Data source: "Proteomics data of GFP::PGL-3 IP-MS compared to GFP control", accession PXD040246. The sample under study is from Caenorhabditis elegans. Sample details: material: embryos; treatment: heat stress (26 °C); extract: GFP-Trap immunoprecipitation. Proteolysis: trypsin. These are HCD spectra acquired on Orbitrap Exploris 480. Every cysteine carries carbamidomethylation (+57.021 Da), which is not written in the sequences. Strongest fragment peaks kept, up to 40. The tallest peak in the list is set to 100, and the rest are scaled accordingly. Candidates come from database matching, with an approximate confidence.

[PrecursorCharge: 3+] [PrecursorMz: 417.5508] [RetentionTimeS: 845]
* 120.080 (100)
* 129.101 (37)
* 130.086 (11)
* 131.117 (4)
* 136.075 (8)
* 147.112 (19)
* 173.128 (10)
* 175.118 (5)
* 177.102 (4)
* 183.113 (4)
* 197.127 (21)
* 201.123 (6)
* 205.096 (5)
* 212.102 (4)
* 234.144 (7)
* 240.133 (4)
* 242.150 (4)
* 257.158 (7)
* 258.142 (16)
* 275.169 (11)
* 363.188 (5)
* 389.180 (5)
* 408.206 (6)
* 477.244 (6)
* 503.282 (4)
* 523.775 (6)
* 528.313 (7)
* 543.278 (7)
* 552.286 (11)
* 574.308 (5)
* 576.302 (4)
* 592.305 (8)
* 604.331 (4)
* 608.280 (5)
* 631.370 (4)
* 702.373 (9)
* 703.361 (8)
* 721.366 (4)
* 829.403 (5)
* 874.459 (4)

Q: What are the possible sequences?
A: FGTANEKIDQK
Posterior probability: 99%

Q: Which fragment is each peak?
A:
y1+	147.11
y2+	275.17
y4+	503.28
y5+	631.37
y7+	874.46
y9++	523.78
y10++	552.29
b2+	205.10
y1-H2O+	129.10
y1-NH3+	130.09
y2-H2O+	257.16
y2-NH3+	258.14
y10-H2O++	543.28
a2+	177.10
Imm-F	120.08

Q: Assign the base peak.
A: m/z 120.080 corresponds to Imm-F, i.e. the immonium ion of phenylalanine.

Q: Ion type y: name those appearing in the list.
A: y1, y2, y4, y5, y7, y9 and y10.

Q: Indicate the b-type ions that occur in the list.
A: b2.

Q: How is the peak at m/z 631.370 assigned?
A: Ion: y5+. m/z: 631.370. Corresponds to the last 5 residues (KIDQK), charge 1+.